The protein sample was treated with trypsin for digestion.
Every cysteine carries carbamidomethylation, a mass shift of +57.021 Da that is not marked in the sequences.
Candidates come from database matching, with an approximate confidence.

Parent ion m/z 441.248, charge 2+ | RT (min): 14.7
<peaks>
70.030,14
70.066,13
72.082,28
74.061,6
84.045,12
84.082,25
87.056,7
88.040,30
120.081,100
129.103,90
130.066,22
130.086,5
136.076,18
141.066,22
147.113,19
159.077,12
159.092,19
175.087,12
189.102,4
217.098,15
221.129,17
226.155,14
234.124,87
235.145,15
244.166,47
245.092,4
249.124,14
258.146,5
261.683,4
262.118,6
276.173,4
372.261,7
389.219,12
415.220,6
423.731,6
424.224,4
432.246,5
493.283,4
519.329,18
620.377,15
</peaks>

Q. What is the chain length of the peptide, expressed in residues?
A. Number of residues: 7.

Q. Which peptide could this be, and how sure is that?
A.
* NFTFKPK	almost certain

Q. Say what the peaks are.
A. y1 = 147.113, y2 = 244.166, y3 = 372.261, y4 = 519.329, y5 = 620.377, b2 = 262.118, y1-H2O = 129.103, y1-NH3 = 130.086, y2-H2O = 226.155, b2-NH3 = 245.092, a1 = 87.056, a2 = 234.124, prec-H2O++ = 432.246, int(FT-CO) = 221.129, int(FT) = 249.124, int(FK) = 276.173, imm(P) = 70.066, imm(T) = 74.061, imm(K-NH3) = 84.082, imm(F) = 120.081

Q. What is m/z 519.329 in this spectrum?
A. m/z 519.329 is identified as y4, representing the last 4 residues (FKPK), charge 1+.

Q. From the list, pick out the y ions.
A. y1, y2, y3, y4 and y5.

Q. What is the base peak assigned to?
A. Ion imm(F) is the peak at m/z 120.081: the immonium ion of phenylalanine.